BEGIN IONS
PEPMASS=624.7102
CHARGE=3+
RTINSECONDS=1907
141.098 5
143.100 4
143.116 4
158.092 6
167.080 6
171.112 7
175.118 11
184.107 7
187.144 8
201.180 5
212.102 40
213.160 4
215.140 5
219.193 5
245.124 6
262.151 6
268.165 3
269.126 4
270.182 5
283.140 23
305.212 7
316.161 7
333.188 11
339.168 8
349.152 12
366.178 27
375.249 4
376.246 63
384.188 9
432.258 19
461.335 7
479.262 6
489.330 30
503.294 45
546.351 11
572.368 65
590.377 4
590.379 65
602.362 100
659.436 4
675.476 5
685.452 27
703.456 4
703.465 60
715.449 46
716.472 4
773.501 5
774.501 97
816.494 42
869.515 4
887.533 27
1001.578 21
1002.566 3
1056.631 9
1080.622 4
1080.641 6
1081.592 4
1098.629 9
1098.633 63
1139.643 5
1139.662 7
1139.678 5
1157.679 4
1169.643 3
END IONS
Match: [+304.2054]-AITLAPNATIVAVASR, probability 0.99
Chemical formula: C76[13C]7H146N23[15N]O24 | Calculated mass: 1871.1147 Da | Mass error: -3.2 ppm | Backbone bonds with an ion: 15 of 15 | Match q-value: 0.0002 | Observed mass: 1871.109 Da | Residues the ladder does not order: none
Labelled peaks: 143.116 -> VA-CO internal, 158.092 -> y1-NH3, 171.112 -> VA internal, 175.118 -> y1, 184.107 -> PN-CO internal, 187.144 -> IT-CO internal, 212.102 -> PN internal, 213.160 -> IV internal, 215.140 -> IT internal, 245.124 -> y2-NH3, 262.151 -> y2, 270.182 -> VAV internal, 283.140 -> APN internal, 305.212 -> tag ion, 316.161 -> y3-NH3, 333.188 -> y3, 376.246 -> b1, 384.188 -> PNAT internal, 432.258 -> y4, 461.335 -> a2, 489.330 -> b2, 503.294 -> y5, 572.368 -> b3-H2O, 590.379 -> b3, 602.362 -> y6, 685.452 -> b4-H2O, 703.465 -> b4, 715.449 -> y7, 774.501 -> b5, 816.494 -> y8, 869.515 -> y9-H2O, 887.533 -> y9, 1001.578 -> y10, 1056.631 -> b8, 1080.622 -> y11-H2O, 1081.592 -> y11-NH3, 1098.629 -> y11, 1139.678 -> b9-H2O, 1157.679 -> b9, 1169.643 -> y12

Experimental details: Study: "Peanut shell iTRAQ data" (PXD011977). organism=Arachis hypogaea. Conditions of this sample: run type: fraction series; material: shell; extract: high-pH reversed-phase peptide fraction; itraq channels: mixed treatment conditions. Digestion: trypsin. Acquired on TripleTOF 5600.